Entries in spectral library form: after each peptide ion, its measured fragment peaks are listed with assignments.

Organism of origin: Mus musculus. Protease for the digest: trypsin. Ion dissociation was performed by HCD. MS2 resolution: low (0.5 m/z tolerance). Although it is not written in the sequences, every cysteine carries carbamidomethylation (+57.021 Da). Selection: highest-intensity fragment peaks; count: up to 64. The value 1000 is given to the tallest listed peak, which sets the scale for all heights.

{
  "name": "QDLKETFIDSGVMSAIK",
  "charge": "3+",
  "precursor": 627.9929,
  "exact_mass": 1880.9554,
  "mzs": [120.1, 129.1, 147.1, 175.1, 185.2, 229.2, 244.2, 249.1, 260.2, 356.1, 357.2, 400.3, 408.9, 417.5, 418.2, 422.9, 431.9, 465.3, 466.2, 470.5, 474.2, 479.5, 506.3, 536.7, 537.5, 545.6, 549.2, 550.2, 571.3, 579.4, 583.2, 584.3, 593.0, 600.3, 601.3, 608.6, 609.6, 610.3, 611.2, 616.3, 618.3, 619.3, 622.2, 630.2, 648.3, 649.4, 698.3, 703.2, 705.3, 706.3, 786.3, 792.4, 793.4, 827.4, 828.3, 844.4, 845.3, 846.3, 848.4, 862.3, 863.4, 889.4, 907.4, 908.4],
  "intensities": [375, 147, 151, 98, 92, 184, 137, 110, 98, 91, 99, 134, 250, 106, 209, 237, 163, 367, 99, 98, 118, 92, 95, 227, 181, 121, 506, 185, 155, 92, 91, 116, 121, 304, 97, 93, 133, 171, 216, 207, 93, 274, 702, 102, 242, 132, 158, 149, 634, 167, 101, 583, 245, 214, 115, 148, 448, 184, 90, 454, 167, 144, 1000, 518],
  "annotation": ["immonium F", "", "y1", "", "", "", "", "", "y2", "", "b3", "", "", "", "y4", "", "", "", "", "", "", "", "", "b9-H2O++", "", "", "y5", "y5 iso1", "", "", "", "y11++", "", "", "", "", "", "", "", "", "b11++", "", "parent-H2O+++", "", "y6", "y6 iso1", "b6-NH3", "", "y7", "y7 iso1", "", "y8", "y8 iso1", "", "", "b7-H2O", "b7-NH3", "b7-NH3 iso1", "", "b7", "b7 iso1", "", "y9", "y9 iso1"]
}
How sure: high

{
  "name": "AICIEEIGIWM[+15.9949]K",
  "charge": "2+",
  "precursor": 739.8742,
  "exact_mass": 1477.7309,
  "mzs": [120.1, 129.2, 133.1, 147.1, 157.1, 173.1, 183.1, 185.2, 187.2, 200.3, 201.1, 228.1, 229.2, 242.2, 243.2, 244.1, 245.2, 246.1, 254.1, 274.1, 294.1, 317.2, 345.2, 367.1, 417.2, 470.2, 480.2, 481.1, 530.3, 532.2, 536.2, 542.2, 586.2, 587.3, 590.2, 633.0, 639.1, 640.1, 647.4, 649.1, 650.2, 651.1, 654.9, 658.1, 659.1, 681.5, 686.3, 690.2, 691.0, 699.5, 718.3, 722.3, 730.8, 734.6, 755.0, 763.3, 764.4, 774.7, 780.1, 808.6, 892.3, 893.4, 909.4, 957.5],
  "intensities": [239, 587, 360, 280, 886, 316, 210, 473, 236, 231, 226, 197, 202, 327, 216, 274, 252, 777, 287, 400, 384, 253, 1000, 239, 202, 308, 798, 198, 203, 218, 206, 186, 310, 251, 303, 189, 229, 318, 224, 220, 851, 194, 292, 229, 256, 217, 212, 273, 204, 230, 316, 425, 374, 215, 273, 409, 249, 237, 243, 279, 335, 229, 186, 239],
  "annotation": ["", "", "", "y1", "a2", "", "", "b2", "", "", "", "", "", "", "", "", "", "", "", "", "y2", "a3", "b3", "", "", "", "y3", "y3 iso1", "", "", "", "", "", "b5", "", "", "", "", "", "", "y5", "y5 iso1", "", "", "", "", "", "", "", "", "", "", "parent-H2O++", "", "", "y6", "y6 iso1", "", "", "", "y7", "y7 iso1", "", ""]
}
How sure: high